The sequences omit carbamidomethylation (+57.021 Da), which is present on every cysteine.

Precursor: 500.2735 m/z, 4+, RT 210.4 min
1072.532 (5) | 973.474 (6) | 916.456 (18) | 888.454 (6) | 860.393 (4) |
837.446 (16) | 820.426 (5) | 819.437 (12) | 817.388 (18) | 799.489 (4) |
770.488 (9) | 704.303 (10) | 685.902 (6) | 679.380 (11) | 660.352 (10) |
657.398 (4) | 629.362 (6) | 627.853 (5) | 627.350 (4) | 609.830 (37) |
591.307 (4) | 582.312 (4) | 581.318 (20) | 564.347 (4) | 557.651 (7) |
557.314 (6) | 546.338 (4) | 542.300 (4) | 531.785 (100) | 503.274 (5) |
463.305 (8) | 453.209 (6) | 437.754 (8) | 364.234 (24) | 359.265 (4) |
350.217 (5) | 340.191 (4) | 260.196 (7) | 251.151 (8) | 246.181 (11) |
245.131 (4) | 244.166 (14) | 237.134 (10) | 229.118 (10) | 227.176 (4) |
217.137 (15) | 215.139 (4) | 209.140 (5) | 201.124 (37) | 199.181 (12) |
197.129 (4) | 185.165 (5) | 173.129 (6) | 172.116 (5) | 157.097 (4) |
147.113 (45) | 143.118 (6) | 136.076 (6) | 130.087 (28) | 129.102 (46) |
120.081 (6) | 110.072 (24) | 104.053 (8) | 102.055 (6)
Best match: LLHVTDTGVGMTREELVK, 0.99
Elemental formula: C86H148N24O28S
Calculated monoisotopic mass: 1997.0616 Da
Bonds covered: 13 of 17
Organism: Homo sapiens
Peak assignments:
- immonium E, 102.055
- immonium M, 104.053
- immonium H, 110.072
- y(1)-H2O, 129.102
- y(1)-NH3, 130.087
- y(1), 147.113
- internal GV, 157.097
- internal VT-CO, 173.129
- a(2), 199.181
- internal VT, 201.124
- internal HV-CO, 209.140
- b(2), 227.176
- internal HV, 237.134
- y(2), 246.181
- internal LH, 251.151
- b(6)^2, 340.191
- internal LHV, 350.217
- y(3), 359.265
- b(3), 364.234
- y(7)^2, 437.754
- internal HVTD, 453.209
- b(4), 463.305
- y(8)^2, 503.274
- y(9)^2, 531.785
- b(5)-H2O, 546.338
- b(5), 564.347
- y(10)^2, 581.318
- y(16)^3, 591.307
- y(11)^2, 609.830
- y(12)^2, 660.352
- b(6), 679.380
- b(8)-H2O, 819.437
- b(8), 837.446

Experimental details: The sample under study is from Homo sapiens. Fragmentation was done with HCD.